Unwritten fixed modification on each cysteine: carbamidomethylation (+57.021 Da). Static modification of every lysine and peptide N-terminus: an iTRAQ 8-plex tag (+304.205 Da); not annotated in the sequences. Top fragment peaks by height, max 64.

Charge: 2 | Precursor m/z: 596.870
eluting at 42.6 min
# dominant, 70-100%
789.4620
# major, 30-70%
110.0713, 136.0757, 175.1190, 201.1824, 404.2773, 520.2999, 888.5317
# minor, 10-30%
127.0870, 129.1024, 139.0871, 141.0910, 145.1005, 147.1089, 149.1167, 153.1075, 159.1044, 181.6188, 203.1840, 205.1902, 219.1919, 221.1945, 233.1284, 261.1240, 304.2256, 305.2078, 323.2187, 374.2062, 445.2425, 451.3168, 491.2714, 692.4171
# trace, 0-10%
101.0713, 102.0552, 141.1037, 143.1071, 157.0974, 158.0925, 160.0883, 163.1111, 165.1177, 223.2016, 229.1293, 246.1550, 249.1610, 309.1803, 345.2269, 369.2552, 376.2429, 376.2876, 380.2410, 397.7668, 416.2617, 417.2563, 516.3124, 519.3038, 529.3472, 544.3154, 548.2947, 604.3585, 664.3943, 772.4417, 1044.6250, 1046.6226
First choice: VPYLAVAR (confidence 99%)
Modifications: only the fixed ones
Formula: C49[13C]7H93N14[15N]O13
Calculated monoisotopic mass: 1191.7282 Da
Share of listed intensity explained: 35%
Bond coverage: 7 of 7
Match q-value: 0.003
Order taken from the database: none
Peak annotations: 175.1190 -> y1; 246.1550 -> y2; 345.2269 -> y3; 416.2617 -> y4; 529.3472 -> y5; 692.4171 -> y6; 789.4620 -> y7; 404.2773 -> b1; 664.3943 -> b3; 158.0925 -> y1-NH3; 229.1293 -> y2-NH3; 772.4417 -> y7-NH3; 376.2876 -> a1; 374.2062 -> internal PYL; 445.2425 -> internal PYLA; 544.3154 -> internal PYLAV; 136.0757 -> Imm-Y

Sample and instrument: Sampled organism(s): Capra hircus. The sample: strain: Anhui white goat; material: ovary; itraq mix: prepubertal and pubertal ovaries. Proteins were cut into peptides with trypsin. These spectra were measured on Q Exactive HF.